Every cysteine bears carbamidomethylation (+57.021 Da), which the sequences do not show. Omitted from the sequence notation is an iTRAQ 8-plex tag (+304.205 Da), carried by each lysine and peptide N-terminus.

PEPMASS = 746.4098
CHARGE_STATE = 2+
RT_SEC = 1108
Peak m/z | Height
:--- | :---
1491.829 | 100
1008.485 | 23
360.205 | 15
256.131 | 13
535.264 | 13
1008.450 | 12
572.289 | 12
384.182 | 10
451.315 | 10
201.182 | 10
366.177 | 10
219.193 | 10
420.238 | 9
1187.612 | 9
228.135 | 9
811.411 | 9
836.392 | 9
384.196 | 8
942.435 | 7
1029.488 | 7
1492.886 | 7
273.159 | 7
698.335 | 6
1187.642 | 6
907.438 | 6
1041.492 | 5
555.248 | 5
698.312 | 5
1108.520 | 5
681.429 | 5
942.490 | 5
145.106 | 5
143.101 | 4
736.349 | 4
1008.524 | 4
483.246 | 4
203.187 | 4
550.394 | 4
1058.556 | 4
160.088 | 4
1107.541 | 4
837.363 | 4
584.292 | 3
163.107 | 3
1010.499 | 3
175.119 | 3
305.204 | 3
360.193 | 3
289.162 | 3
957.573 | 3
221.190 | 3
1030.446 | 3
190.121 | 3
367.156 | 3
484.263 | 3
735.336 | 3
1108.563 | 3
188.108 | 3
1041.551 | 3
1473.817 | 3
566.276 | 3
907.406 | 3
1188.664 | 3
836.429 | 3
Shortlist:
  DDYLMVK (fairly confident, 90%)
Mods: only the fixed ones
Chemical formula: C53[13C]14H110N14[15N]2O19S
Theoretical neutral mass: 1490.8264 Da
Mass error: -14.3 ppm
Fragment annotation: 420.238 b1+, 451.315 y1+, 535.264 b2+, 550.394 y2+, 681.429 y3+, 698.335 b3+, 811.411 b4+, 957.573 y5+, 1491.829 p+

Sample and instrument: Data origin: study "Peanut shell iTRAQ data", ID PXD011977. This one is from Arachis hypogaea. Sample details: run type: fraction series; material: shell; extract: high-pH reversed-phase peptide fraction; itraq channels: mixed treatment conditions. The protease here was trypsin. Data were collected on TripleTOF 5600.